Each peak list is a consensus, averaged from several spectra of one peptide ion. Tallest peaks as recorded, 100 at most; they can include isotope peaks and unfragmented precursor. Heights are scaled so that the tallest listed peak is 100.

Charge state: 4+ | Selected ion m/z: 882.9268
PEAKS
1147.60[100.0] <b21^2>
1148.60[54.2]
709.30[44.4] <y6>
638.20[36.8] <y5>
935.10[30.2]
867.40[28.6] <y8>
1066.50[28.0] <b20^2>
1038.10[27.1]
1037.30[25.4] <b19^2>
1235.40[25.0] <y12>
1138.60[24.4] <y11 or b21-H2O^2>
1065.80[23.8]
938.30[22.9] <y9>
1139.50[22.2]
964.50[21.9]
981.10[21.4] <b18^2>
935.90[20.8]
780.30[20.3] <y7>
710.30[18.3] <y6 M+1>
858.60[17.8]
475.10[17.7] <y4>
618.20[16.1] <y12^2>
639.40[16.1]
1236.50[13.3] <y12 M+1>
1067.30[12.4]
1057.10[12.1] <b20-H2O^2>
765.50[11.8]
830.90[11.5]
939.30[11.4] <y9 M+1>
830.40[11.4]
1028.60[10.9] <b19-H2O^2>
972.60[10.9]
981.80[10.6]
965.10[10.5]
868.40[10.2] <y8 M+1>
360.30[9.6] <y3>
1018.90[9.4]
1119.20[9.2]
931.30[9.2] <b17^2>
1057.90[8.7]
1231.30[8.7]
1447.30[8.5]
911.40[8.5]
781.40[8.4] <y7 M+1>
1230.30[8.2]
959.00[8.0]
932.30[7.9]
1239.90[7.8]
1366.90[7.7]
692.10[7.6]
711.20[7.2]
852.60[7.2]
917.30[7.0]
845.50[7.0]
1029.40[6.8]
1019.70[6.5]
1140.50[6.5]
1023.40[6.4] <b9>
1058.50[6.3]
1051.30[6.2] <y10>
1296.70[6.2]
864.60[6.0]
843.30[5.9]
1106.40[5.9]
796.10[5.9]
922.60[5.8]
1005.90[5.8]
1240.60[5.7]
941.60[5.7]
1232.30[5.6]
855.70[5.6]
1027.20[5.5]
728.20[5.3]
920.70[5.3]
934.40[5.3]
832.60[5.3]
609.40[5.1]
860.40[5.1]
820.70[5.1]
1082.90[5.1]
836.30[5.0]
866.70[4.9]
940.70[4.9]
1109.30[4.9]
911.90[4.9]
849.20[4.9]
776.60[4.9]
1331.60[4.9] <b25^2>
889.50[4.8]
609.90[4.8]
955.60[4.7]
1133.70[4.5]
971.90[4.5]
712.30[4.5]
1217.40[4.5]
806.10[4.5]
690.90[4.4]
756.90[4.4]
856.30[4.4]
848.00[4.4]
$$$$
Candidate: VNSMYQTAQPHVYAVGDVIGYPSLASAAYDQGR (very high, 99%)
Chemical formula: C156H234N42O50S
Matched intensity: 44%
Bonds covered: 14 of 32
Organism: Escherichia coli
Order not shown by the fragments: V1-Q9, P10-D17, P22-S23, Q31-R33

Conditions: This one is from Escherichia coli. Fragmentation | CID. Expect fragment mass errors of up to 0.5 m/z.